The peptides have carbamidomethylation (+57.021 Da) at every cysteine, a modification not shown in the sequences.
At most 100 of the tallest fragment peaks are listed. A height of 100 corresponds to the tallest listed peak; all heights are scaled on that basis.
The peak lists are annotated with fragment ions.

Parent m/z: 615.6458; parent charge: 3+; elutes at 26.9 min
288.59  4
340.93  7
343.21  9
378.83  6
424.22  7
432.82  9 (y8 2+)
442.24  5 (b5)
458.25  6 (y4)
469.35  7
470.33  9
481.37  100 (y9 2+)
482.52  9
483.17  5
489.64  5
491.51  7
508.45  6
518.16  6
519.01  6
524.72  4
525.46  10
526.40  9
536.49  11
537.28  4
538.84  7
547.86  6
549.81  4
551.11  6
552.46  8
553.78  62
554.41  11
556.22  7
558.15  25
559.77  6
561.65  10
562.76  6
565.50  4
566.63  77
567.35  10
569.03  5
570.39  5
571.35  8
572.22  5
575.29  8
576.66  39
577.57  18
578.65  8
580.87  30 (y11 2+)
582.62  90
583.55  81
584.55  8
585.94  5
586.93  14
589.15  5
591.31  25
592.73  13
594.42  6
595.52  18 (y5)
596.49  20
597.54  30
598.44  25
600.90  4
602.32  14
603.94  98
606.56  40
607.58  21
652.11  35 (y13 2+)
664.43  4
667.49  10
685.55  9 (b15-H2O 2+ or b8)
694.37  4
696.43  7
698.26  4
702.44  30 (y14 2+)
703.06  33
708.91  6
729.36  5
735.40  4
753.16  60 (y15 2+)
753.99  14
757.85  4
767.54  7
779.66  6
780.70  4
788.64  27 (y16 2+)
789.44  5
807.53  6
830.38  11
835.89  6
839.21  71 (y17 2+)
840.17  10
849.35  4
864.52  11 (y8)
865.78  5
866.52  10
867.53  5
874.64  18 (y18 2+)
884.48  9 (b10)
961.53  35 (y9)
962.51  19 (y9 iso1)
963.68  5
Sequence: PATATTAAAQPPTAHGPER
Confidence: very high
Also possible: none
Mods: none | Error: -1.1 ppm | Cleavages seen: 11 of 18 | Source protein: BAG family molecular chaperone regulator 3 (Bag3, Q9JLV1) | Measured neutral mass: 1843.916 Da

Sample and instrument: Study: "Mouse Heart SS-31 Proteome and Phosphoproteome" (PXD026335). Sampled organism(s): Mus musculus. Recorded for this sample: material: heart; extract: phosphopeptide enrichment (Fe-IMAC); method: LTQ Orbitrap Velos, CID ion trap MS/MS. Proteins were digested with trypsin. Fragmentation by CID. Fragment masses are of low resolution, good to about 0.5 m/z.